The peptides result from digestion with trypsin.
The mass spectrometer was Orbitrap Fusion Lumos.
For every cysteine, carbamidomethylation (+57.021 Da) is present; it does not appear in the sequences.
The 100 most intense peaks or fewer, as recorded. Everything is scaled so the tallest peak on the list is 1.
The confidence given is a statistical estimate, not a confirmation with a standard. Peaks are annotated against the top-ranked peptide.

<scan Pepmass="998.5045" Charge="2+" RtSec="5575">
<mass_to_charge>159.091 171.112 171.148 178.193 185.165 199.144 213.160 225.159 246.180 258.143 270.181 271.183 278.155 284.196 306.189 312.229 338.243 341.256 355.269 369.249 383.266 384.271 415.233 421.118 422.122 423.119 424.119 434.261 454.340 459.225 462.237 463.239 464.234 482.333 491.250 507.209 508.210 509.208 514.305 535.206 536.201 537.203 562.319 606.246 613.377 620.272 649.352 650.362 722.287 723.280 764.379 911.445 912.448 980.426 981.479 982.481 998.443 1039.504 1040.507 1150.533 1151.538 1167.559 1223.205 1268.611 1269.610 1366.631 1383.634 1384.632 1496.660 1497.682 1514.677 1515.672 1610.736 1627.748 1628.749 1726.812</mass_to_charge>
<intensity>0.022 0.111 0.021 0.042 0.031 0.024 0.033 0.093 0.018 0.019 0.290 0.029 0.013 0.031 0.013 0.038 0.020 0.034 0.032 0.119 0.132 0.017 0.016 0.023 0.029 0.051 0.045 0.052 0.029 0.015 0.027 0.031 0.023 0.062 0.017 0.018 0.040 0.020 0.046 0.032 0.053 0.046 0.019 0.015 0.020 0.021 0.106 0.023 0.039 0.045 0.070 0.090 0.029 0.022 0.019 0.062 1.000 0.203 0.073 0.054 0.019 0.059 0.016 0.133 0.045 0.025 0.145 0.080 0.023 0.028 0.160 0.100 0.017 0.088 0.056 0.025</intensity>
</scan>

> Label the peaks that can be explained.
y2 246.180, y4 434.261, y5 562.319, y6 649.352, y7 764.379, y8 911.445, y9 982.481, y10 1039.504, y11 1167.559, y12 1268.611, y13 1383.634, y14 1514.677, y15 1627.748, b2 171.112, b3 270.181, b4 369.249, b5 482.333, b6 613.377, y11-NH3 1150.533, y14-H2O 1496.660, y15-NH3 1610.736, a4 341.256, a5 454.340, internal VV-CO 171.148, internal VL-CO 185.165, internal VV 199.144, internal VL 213.160, internal VVL 312.229, internal AVVL 383.266, internal VLMD 459.225, b3 isotope 271.183, internal AVVL isotope 384.271, y8 isotope 912.448, y10 isotope 1040.507, y11-NH3 isotope 1151.538, y12 isotope 1269.610, y13 isotope 1384.632, y14 isotope 1515.672, y15 isotope 1628.749

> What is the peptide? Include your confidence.
VAVVLMDTQGAFDSQSTVK
P(correct): 99%

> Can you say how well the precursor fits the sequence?
That is an error of -1.9 ppm, since the calculated m/z is 998.5064.